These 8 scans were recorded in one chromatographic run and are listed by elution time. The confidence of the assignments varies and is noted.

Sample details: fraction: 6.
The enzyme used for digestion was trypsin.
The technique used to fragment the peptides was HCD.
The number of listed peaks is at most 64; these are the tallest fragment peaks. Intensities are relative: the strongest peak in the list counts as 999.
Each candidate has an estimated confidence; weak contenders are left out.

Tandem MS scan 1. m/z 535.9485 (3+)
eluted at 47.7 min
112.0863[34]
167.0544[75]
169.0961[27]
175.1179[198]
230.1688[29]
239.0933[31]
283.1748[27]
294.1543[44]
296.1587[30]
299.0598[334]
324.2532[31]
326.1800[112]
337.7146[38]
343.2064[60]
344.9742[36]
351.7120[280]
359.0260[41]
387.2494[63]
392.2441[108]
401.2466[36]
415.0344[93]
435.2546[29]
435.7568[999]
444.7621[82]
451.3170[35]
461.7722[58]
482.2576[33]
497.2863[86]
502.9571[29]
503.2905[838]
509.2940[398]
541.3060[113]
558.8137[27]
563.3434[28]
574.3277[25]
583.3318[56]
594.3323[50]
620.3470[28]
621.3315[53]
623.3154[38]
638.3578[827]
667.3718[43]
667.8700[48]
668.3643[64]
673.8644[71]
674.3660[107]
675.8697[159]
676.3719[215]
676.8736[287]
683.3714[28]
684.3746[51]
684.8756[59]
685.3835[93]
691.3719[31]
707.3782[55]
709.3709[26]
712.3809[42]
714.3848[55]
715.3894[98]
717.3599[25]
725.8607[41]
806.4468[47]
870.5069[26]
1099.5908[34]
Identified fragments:
112.0863  imm R-NH3
169.0961  int. PA
175.1179  y1
296.1587  int. PPT
326.1800  y3-NH3
343.2064  y3
351.7120  b4(2+)
392.2441  b1
401.2466  b5(2+)
435.7568  b6-H3PO4(2+)
503.2905  p-H3PO4(3+)
541.3060  y5
558.8137  y11-H3PO4(2+)
583.3318  b9-H3PO4(2+)
620.3470  y6-H2O
621.3315  y6-NH3
623.3154  b9-H2O(2+)
638.3578  y6
667.3718  b11-H3PO4(2+)
667.8700  b11-H3PO4(2+)+i
707.3782  y7-H3PO4
806.4468  y8-H3PO4
870.5069  b6-H3PO4
Candidate sequences:
* (tmtpro)-SPGRVS(ph)PPTPAR: secure
Theoretical neutral mass: 1604.8360 Da | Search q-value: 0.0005 | Order taken from the database: P2-R4, P8-T9, P10-A11

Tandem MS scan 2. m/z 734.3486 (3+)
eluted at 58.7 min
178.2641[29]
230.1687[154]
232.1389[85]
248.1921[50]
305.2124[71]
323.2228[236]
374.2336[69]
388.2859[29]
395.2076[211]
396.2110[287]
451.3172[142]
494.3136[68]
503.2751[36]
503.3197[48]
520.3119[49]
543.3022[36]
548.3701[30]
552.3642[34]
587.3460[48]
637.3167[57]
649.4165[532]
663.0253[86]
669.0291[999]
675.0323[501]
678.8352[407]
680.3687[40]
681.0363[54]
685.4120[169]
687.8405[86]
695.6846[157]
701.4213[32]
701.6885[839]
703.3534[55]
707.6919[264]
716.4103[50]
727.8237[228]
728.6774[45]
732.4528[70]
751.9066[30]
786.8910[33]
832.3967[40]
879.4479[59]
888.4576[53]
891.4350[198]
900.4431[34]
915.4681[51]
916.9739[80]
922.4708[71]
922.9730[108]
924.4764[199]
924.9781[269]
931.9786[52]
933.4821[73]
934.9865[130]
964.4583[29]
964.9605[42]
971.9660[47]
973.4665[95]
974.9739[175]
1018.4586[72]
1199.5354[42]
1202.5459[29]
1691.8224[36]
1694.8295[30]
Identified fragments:
305.2124  tag ion
451.3172  y1
494.3136  y6-H3PO4(2+)
503.2751  b2-H3PO4
543.3022  y6(2+)
552.3642  y2
587.3460  y8-H3PO4(2+)
637.3167  b9-H3PO4(2+)
649.4165  y3
701.6885  p-H3PO4(3+)
703.3534  b4-H3PO4
727.8237  b10-H3PO4(2+)
728.6774  p-NH3(3+)
732.4528  y4-H3PO4
751.9066  y11-H3PO4(2+)
832.3967  b5-H3PO4
1018.4586  b7-H3PO4
Candidate sequences:
* (tmtpro)-S(ph)EAEEGEVRT(ph)PTK(tmtpro): secure
Theoretical neutral mass: 2200.0311 Da | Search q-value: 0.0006 | Order taken from the database: S1-E7, V8-T10

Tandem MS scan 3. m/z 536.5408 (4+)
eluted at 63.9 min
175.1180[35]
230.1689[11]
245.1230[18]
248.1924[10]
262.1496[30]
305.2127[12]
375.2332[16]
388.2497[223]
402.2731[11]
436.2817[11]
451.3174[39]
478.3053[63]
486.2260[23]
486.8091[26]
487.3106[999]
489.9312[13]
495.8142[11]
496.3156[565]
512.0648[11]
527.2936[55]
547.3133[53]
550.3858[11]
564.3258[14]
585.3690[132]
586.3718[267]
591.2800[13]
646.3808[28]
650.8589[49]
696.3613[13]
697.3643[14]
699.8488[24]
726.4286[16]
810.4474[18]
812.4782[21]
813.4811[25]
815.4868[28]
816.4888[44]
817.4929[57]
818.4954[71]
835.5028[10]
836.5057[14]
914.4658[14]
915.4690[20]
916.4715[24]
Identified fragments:
175.1180  y1
305.2127  tag ion
402.2731  y4(2+)
547.3133  b2
646.3808  b3
650.8589  y9-H3PO4(2+)
699.8488  y9(2+)
Candidate sequences:
* (tmtpro)-NQVVPESDS(ph)PVK(tmtpro)R: outside chance
* (tmtpro)-NQVVPES(ph)DSPVK(tmtpro)R: outside chance
Positional isomers that this scan does not fully resolve.

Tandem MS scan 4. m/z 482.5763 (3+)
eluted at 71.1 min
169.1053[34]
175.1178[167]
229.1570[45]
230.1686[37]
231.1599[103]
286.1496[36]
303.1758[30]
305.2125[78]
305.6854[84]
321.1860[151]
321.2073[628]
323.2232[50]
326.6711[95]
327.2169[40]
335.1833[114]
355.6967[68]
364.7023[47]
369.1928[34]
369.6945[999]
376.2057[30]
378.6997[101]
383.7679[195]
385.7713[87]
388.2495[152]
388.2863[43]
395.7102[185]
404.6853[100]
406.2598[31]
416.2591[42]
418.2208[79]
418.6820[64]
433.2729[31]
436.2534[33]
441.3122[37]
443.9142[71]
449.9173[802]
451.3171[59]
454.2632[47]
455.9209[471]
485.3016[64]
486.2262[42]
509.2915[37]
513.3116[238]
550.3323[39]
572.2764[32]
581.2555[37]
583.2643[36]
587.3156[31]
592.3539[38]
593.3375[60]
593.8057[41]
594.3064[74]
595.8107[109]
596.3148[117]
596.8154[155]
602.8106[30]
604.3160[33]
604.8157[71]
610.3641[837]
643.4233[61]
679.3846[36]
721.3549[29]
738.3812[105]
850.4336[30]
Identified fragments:
175.1178  y1
286.1496  y3-NH3
303.1758  y3
305.2125  tag ion
335.1833  y7-H3PO4(2+)
378.6997  y8-H3PO4(2+)
418.2208  b5-H3PO4(2+)
418.6820  y8-H2O(2+)
436.2534  b1
449.9173  p-H3PO4(3+)
513.3116  y5
572.2764  b7(2+)
587.3156  b9-H3PO4(2+)
592.3539  b2
679.3846  b3
Candidate sequences:
* (tmtpro)-MRSSS(ph)LPGAR: favoured
* (tmtpro)-MRSS(ph)SLPGAR: outside chance
Positional isomers that this scan does not fully resolve.

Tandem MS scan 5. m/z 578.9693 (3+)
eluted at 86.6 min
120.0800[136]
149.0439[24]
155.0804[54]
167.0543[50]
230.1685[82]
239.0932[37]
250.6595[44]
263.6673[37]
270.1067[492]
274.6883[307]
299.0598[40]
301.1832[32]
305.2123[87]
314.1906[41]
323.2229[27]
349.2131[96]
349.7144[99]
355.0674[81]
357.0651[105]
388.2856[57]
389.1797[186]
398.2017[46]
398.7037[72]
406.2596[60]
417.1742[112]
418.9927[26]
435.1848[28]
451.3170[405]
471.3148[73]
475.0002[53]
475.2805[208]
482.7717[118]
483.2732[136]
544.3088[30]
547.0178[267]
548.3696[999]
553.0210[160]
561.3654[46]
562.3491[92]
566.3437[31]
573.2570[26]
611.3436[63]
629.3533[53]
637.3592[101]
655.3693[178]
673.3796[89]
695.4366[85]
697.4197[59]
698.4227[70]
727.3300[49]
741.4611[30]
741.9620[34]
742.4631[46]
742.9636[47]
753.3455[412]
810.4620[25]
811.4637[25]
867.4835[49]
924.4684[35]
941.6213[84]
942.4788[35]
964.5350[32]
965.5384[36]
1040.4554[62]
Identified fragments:
120.0800  imm F
155.0804  int. PG
270.1067  int. PGD
274.6883  y2(2+)
305.2123  tag ion
406.2596  b1
417.1742  int. PGDF
451.3170  y1
475.2805  b2-H3PO4
482.7717  y6(2+)
483.2732  y6(2+)+i
548.3696  y2
573.2570  b2
673.3796  b4-H3PO4
695.4366  y3
753.3455  b4-H2O
810.4620  y4
811.4637  y4+i
867.4835  y5
942.4788  b7-H3PO4
964.5350  y6
965.5384  y6+i
1040.4554  b7
Candidate sequences:
* (tmtpro)-TS(ph)PTPGDFPK(tmtpro): secure
Theoretical neutral mass: 1733.8886 Da | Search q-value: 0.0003 | Order taken from the database: P3-T4

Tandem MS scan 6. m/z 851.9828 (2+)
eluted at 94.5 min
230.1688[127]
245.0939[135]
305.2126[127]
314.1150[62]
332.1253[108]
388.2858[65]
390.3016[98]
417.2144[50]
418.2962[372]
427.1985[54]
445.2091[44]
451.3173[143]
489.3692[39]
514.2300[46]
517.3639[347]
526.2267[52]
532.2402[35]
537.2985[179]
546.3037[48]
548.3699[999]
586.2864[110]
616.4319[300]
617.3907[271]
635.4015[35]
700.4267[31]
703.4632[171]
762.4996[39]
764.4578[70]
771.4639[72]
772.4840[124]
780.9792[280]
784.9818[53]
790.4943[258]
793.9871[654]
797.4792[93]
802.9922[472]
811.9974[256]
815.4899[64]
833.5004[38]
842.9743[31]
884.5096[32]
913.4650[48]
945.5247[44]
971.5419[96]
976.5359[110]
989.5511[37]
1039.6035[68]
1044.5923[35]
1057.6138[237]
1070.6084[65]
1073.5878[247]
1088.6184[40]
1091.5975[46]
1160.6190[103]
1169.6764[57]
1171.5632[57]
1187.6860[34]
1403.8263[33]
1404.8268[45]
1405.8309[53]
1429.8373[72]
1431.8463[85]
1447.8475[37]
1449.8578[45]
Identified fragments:
305.2126  tag ion
390.3016  a1
418.2962  b1
451.3173  y1
489.3692  a2
517.3639  b2
548.3699  y2
616.4319  b3
617.3907  y3-H3PO4
703.4632  b4
762.4996  a5
772.4840  b5-H2O
790.4943  b5
802.9922  p-H3PO4(2+)
815.4899  y5-H3PO4
842.9743  p-H2O(2+)
913.4650  y5
989.5511  y7-H3PO4
1057.6138  b8-H3PO4
1088.6184  y8-H3PO4
1187.6860  y9-H3PO4
Candidate sequences:
* (tmtpro)-LVVSSPTS(ph)PK(tmtpro): favoured
* (tmtpro)-LVVSSPT(ph)SPK(tmtpro): outside chance
Positional isomers that this scan does not fully resolve.

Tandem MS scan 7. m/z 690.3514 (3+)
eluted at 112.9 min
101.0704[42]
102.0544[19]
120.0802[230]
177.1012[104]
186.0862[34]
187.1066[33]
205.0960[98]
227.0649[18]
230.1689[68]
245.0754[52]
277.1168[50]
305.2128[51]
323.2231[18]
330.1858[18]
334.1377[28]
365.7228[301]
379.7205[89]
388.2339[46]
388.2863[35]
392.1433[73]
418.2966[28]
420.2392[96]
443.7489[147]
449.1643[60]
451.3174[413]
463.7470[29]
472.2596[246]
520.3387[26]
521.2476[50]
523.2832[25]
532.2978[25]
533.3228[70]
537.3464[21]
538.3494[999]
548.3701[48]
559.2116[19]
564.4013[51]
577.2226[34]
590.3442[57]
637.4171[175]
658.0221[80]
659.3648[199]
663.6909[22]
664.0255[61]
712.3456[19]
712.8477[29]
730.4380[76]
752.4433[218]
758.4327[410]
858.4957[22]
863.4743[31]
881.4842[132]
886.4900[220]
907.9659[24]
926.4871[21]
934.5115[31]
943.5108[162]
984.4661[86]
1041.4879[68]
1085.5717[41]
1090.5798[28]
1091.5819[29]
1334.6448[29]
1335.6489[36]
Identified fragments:
101.0704  imm Q
102.0544  imm E
120.0802  imm F
177.1012  int. GF-CO
186.0862  int. QG
187.1066  int. VS
205.0960  int. GF
227.0649  int. ED-H2O
245.0754  int. ED
277.1168  int. FE
305.2128  tag ion
334.1377  int. GFE
392.1433  int. FED
420.2392  b1
449.1643  int. GFED
451.3174  y1
520.3387  y2-H2O
533.3228  b2
538.3494  y2
590.3442  b3
637.4171  y3
659.3648  b4-H3PO4
752.4433  y4
758.4327  b5-H3PO4
863.4743  y5-H2O
881.4842  y5
886.4900  b6-H3PO4
943.5108  b7-H3PO4
984.4661  b6
1041.4879  b7
1085.5717  y7
1090.5798  b8-H3PO4
1091.5819  b8-H3PO4+i
1334.6448  b10-H3PO4
1335.6489  b10-H3PO4+i
Candidate sequences:
* (tmtpro)-DLGS(ph)VQGFEDVSK(tmtpro): secure
Theoretical neutral mass: 2068.0375 Da | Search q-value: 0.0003 | Order taken from the database: S4-Q6

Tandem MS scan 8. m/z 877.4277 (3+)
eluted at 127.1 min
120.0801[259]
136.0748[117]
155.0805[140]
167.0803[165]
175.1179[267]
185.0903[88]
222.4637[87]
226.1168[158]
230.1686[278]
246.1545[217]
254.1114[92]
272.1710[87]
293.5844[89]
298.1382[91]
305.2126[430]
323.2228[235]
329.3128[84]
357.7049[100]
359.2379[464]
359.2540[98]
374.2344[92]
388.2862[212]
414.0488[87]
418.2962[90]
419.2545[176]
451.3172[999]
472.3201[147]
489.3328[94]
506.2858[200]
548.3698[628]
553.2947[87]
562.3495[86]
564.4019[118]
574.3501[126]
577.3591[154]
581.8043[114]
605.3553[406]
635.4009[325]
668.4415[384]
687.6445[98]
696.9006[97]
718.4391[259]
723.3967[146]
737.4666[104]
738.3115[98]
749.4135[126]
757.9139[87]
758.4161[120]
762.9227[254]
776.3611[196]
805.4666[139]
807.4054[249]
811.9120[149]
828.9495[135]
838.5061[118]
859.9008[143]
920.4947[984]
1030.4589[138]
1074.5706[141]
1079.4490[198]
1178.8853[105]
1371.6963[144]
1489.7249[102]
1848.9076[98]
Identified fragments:
175.1179  y1
246.1545  y2
305.2126  tag ion
359.2379  y3
419.2545  b1
472.3201  y4
506.2858  b2
577.3591  a3
605.3553  b3
668.4415  y6
718.4391  b4
737.4666  y7-H3PO4
805.4666  b5
838.5061  y8-H3PO4
920.4947  b6
1074.5706  b8
1371.6963  b11-H3PO4
Candidate sequences:
* (tmtpro)-NSVLSDPGLDS(ph)PQTS(ph)PVILAR: probable
Theoretical neutral mass: 2629.2726 Da | Order taken from the database: P7-G8, L9-S15, P16-V17